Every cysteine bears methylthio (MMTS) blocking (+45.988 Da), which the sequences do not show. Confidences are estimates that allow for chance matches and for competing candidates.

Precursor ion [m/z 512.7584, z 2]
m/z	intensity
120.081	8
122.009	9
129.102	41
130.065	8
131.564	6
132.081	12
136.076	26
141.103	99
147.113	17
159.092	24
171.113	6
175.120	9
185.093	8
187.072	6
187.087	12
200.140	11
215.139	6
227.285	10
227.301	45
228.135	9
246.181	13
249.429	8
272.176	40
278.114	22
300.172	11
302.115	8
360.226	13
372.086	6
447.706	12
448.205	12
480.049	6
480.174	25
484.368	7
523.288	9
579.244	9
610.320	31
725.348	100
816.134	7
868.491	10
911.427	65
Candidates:
1) IWDSYNVK, secure, 99%
Molecular formula: C48H69N11O14; Bonds covered: 7 of 7; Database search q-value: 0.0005
Assignments:
120.081	8	none
122.009	9	none
129.102	41	y1-H2O
130.065	8	none
131.564	6	none
132.081	12	none
136.076	26	imm. Y
141.103	99	none
147.113	17	y1
159.092	24	imm. W
171.113	6	none
175.120	9	none
185.093	8	none
187.072	6	none
187.087	12	none
200.140	11	none
215.139	6	none
227.285	10	none
227.301	45	none
228.135	9	none
246.181	13	y2
249.429	8	none
272.176	40	a2
278.114	22	internal YN
300.172	11	b2
302.115	8	internal WD
360.226	13	y3
372.086	6	none
447.706	12	y7-NH3++
448.205	12	y7-NH3++ iso1
480.049	6	none
480.174	25	internal DSYN
484.368	7	none
523.288	9	y4
579.244	9	none
610.320	31	y5
725.348	100	y6
816.134	7	none
868.491	10	none
911.427	65	y7

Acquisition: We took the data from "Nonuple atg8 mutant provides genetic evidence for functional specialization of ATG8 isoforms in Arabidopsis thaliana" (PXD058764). Organism(s): Arabidopsis thaliana. The sample: strain: Col-0; material: seedlings, 7-day-old; extract: streptavidin pull-down of biotinylated proteins, on-bead trypsin digest. Enzymatic digestion was performed using trypsin. How were the spectra acquired? On Orbitrap Exploris 480, using HCD.